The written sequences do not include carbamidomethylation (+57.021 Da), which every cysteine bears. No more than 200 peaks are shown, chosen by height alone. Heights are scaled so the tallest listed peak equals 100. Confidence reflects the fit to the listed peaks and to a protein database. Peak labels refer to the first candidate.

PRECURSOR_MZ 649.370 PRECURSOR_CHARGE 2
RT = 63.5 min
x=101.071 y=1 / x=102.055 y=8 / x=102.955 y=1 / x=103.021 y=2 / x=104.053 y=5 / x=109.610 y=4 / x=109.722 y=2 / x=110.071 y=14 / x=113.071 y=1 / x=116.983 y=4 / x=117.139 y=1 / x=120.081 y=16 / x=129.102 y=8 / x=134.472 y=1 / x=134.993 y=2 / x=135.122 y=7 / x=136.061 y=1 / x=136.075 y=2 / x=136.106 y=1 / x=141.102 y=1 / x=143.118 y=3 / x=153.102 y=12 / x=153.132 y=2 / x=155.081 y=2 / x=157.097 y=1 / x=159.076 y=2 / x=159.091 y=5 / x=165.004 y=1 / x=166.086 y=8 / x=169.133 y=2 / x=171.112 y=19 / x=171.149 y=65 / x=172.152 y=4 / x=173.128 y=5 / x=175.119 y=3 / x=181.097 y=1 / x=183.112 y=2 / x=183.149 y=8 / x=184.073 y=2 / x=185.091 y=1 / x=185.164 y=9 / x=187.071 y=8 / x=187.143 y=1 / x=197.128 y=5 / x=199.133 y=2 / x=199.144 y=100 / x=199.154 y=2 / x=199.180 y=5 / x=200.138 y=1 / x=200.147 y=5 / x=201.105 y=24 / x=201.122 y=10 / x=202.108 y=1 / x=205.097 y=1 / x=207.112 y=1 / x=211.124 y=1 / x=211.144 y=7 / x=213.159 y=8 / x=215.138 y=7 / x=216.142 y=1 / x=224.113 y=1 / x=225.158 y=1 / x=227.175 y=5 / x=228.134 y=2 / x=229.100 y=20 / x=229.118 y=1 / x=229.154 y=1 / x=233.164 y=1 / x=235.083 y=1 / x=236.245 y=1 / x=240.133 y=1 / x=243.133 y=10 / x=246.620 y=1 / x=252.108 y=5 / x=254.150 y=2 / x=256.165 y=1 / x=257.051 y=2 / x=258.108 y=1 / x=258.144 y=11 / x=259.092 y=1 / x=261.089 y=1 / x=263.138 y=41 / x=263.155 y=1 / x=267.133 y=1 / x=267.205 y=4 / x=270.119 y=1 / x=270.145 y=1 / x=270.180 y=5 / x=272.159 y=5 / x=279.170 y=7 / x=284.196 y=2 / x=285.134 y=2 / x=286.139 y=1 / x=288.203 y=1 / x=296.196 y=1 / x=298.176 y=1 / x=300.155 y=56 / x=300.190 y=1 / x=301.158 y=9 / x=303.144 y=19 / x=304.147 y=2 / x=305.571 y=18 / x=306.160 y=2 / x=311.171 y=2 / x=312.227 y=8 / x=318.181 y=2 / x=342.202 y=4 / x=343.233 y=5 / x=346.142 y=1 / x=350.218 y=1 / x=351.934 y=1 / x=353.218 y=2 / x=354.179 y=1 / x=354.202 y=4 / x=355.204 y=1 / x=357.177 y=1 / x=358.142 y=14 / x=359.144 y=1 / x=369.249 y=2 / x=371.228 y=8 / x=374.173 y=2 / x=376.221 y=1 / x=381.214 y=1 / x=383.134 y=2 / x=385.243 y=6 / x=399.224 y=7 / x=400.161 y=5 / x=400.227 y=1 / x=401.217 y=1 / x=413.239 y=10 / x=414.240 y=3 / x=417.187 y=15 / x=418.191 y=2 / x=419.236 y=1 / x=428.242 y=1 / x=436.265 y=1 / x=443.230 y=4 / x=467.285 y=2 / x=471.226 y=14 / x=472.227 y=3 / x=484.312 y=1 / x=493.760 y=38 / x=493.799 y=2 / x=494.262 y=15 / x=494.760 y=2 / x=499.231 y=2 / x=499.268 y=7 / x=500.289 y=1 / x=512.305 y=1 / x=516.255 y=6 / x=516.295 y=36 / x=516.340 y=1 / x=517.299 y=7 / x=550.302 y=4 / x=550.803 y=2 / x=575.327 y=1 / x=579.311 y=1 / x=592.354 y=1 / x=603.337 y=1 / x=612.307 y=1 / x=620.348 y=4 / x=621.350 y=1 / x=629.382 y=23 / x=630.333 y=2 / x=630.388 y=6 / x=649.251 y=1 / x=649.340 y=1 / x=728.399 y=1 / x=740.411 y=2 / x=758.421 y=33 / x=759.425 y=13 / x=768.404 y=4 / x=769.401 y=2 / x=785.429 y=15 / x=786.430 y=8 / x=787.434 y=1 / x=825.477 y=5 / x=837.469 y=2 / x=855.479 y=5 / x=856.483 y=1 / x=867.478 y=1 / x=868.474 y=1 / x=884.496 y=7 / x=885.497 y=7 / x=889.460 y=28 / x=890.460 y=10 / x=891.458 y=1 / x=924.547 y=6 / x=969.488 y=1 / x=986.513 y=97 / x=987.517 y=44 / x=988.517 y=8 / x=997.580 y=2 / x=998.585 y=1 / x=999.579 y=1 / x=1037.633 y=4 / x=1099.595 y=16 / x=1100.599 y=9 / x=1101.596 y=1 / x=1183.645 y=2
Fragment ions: y2+ at 306.160, y4+ at 516.295, y5+ at 629.382, y6+ at 758.421, y7+ at 889.460, y8+ at 986.513, y8++ at 493.760, y9+ at 1099.595, y9++ at 550.302, b2+ at 199.144, b3+ at 312.227, y4-NH3+ at 499.268, y6-H2O+ at 740.411, y8-NH3+ at 969.488, a2+ at 171.149, int. LP-CO at 183.149, int. VL-CO at 185.164, int. PM-CO at 201.105, int. LP at 211.144, int. VL at 213.159, int. EL-CO at 215.138, int. PM at 229.100, int. EL at 243.133, int. ME at 261.089, int. PME at 358.142, int. MEL at 374.173, int. LPME at 471.226, Imm-E at 102.055, Imm-M at 104.053, a2+ M+1 at 172.152, int. PM-CO M+1 at 202.108, int. EL-CO M+1 at 216.142, int. PME M+1 at 359.144, int. LPME M+1 at 472.227, y8++ M+1 at 494.262, y8++ M+2 at 494.760, y4+ M+1 at 517.299, y9++ M+1 at 550.803, y5+ M+1 at 630.388, y6+ M+1 at 759.425, y7+ M+1 at 890.460, y7+ M+2 at 891.458, y8+ M+1 at 987.517, y8+ M+2 at 988.517, y9+ M+1 at 1100.599, y9+ M+2 at 1101.596
Ranking:
  VVLPMELPIRM (99%)
Modified residues: none | Calculated monoisotopic mass: 1296.7298 Da | Share of listed intensity explained: 55% | Bond coverage: 7 of 10 | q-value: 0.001 | Precursor neutral mass: 1296.725 Da | Order not shown by the fragments: P8-I9, R10-M11

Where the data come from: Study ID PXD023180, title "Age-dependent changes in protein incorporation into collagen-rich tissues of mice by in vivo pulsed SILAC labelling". Biological source: Mus musculus. Male mice were fed a heavy-lysine SILAC diet for 3-week pulses at different ages (weaning to 7 weeks, with or without a 3-week light chase; 12–15 weeks; 42–45 weeks). The study measured new protein incorporation into cartilage, bone, skin and plasma to follow proteome turnover during skeletal growth and ageing. Sample details: treatment: pulsed SILAC heavy lysine diet. enzyme=trypsin. Precursor fragmentation: HCD.